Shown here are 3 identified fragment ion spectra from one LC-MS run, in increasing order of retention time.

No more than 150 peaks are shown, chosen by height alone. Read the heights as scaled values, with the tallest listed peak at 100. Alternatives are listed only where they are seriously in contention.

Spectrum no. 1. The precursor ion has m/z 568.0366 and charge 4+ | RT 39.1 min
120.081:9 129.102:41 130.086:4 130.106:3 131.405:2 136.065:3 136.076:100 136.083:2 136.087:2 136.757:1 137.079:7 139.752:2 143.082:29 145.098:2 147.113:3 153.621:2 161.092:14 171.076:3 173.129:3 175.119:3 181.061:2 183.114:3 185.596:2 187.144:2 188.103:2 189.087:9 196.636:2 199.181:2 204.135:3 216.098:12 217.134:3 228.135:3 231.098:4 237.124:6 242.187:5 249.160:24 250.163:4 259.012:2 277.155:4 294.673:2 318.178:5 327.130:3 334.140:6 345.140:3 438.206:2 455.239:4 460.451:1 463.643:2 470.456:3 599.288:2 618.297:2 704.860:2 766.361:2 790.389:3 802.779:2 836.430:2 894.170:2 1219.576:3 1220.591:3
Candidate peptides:
* STYINTEIKPFNATAYHNGK [90%]
PTMs: none; Calculated monoisotopic mass: 2268.1175 Da
Fragment matches: 120.081 [imm. F] | 129.102 [y1-H2O] | 130.086 [y1-NH3] | 130.106 [y1-H2O 13C] | 136.076 [imm. Y] | 147.113 [y1] | 161.092 [a2] | 171.076 [b2-H2O] | 188.103 [internal-NT-CO] | 189.087 [b2] | 204.135 [y2] | 216.098 [internal-NT] | 228.135 [internal-IN] | 231.098 [internal-TE] | 242.187 [internal-IK] | 249.160 [internal-YI-CO] | 250.163 [internal-YI-CO 13C] | 277.155 [internal-YI] | 318.178 [y3] | 327.130 [internal-NTE-H2O] | 334.140 [b3-H2O] | 345.140 [internal-NTE] | 438.206 [y4-NH3] | 455.239 [y4] | 618.297 [y5] | 704.860 [b12++] | 790.389 [y7] | 1219.576 [y11]

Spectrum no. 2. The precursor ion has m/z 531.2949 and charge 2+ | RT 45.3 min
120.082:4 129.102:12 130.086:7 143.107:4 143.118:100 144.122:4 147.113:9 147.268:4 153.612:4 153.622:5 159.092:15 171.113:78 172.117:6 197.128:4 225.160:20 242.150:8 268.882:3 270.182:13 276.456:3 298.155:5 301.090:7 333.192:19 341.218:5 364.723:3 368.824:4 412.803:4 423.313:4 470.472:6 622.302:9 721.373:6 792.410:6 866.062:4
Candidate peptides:
* VAVAVASMWK [99%]
PTMs: none; Calculated monoisotopic mass: 1060.5739 Da
Fragment matches: 129.102 [y1-H2O] | 130.086 [y1-NH3] | 143.118 [a2] | 144.122 [a2 13C] | 147.113 [y1] | 159.092 [imm. W] | 171.113 [b2] | 172.117 [b2 13C] | 242.150 [internal-AVA] | 270.182 [b3] | 333.192 [y2] | 341.218 [b4] | 622.302 [y5] | 721.373 [y6] | 792.410 [y7]

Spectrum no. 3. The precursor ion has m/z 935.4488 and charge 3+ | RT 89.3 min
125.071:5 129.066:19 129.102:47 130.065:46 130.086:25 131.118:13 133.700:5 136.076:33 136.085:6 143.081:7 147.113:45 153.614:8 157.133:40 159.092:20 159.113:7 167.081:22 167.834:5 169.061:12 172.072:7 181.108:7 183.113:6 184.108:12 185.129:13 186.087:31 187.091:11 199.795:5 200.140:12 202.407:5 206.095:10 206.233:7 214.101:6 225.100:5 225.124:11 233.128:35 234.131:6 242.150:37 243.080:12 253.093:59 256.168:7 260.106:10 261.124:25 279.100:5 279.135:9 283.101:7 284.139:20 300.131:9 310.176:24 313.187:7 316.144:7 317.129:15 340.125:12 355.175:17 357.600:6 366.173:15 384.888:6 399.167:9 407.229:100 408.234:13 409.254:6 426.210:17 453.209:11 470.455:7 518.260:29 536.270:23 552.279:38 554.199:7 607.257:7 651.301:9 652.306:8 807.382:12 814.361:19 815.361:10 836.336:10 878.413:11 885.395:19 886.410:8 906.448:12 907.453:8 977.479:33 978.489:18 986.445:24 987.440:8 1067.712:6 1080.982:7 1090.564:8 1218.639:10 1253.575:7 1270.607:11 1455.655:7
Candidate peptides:
* VSIHDPWAAIQMGQGNLTAYDEPYK [99%]
PTMs: none; Calculated monoisotopic mass: 2803.3276 Da
Fragment matches: 129.102 [y1-H2O] | 130.086 [y1-NH3] | 136.076 [imm. Y] | 147.113 [y1] | 159.092 [imm. W] | 159.113 [a2] | 256.168 [internal-AAI] | 300.131 [internal-QGN] | 310.176 [y2] | 313.187 [internal-AIQ] | 317.129 [internal-QMG] | 355.175 [internal-PWA] | 399.167 [y6-NH3++] | 407.229 [y3] | 408.234 [y3 13C] | 426.210 [internal-PWAA] | 453.209 [internal-SIHD] | 518.260 [y4-H2O] | 536.270 [y4] | 552.279 [b5] | 651.301 [y5] | 814.361 [y6] | 815.361 [y6 13C] | 885.395 [y7] | 906.448 [b8] | 907.453 [b8 13C] | 977.479 [b9] | 978.489 [b9 13C] | 986.445 [y8] | 1090.564 [b10] | 1218.639 [b11] | 1253.575 [y11-NH3] | 1270.607 [y11] | 1455.655 [y13]

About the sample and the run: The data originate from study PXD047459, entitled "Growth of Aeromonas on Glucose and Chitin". Species in the dataset: Aeromonas bestiarum and Aeromonas rivuli. The sample: strain: DSM 13956; material: culture supernatant (secretome); medium: M9 minimal medium with amorphous chitin 0.5 g/L. Proteolytic enzyme: trypsin. Setup: Q Exactive HF, HCD.